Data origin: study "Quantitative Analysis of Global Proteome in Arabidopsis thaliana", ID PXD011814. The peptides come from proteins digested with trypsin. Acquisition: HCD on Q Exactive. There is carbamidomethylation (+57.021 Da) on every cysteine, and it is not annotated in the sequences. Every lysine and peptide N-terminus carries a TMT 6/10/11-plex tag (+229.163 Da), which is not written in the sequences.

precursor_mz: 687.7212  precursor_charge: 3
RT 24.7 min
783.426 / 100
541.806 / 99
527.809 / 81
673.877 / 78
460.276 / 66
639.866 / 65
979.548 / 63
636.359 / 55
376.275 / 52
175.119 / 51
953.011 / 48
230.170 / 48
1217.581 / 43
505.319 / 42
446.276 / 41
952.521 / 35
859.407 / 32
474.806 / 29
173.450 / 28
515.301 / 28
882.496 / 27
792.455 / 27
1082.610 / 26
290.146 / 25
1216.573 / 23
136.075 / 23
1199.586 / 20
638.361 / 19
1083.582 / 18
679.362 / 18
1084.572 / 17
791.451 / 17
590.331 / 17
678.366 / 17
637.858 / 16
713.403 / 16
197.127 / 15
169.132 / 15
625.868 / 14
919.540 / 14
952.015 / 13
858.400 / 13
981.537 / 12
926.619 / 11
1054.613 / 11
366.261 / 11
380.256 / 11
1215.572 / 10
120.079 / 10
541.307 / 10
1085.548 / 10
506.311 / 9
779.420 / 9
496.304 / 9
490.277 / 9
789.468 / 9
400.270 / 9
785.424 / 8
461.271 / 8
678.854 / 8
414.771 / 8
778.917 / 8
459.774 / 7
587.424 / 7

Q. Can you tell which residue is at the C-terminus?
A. It is lysine (K).

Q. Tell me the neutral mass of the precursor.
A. Neutral mass: 2060.142 Da; formula: (m/z − 1.00728) × 3.

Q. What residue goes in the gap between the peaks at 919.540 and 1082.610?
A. The interval measures 163.070 and matches tyrosine (Y), residue mass 163.063.

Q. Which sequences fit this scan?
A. KATCYPVFMEK (confident)

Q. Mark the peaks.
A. F immonium at 120.079, Y immonium at 136.075, internal PV-CO at 169.132, internal PV at 197.127, intact tag at 230.170, y1 at 376.275, b3^2+ at 380.256, b4^2+ at 460.276, y6^2+ at 490.277, y2 at 505.319, b5^2+ at 541.806, b1 at 587.424, b6^2+ at 590.331, y3 at 636.359, b7^2+ at 639.866, b8^2+ at 713.403, b9^2+ at 778.917, b9^2+ M+1 at 779.420, y4 at 783.426, y5 at 882.496, b4 at 919.540, y6 at 979.548, a5 at 1054.613, b5 at 1082.610
Probable second peptide in the scan: GLDYIYEDR (2+), giving y1 at 175.119, y2 at 290.146, b3 at 515.301, b4 at 678.366, b5 at 791.451, y6 at 858.400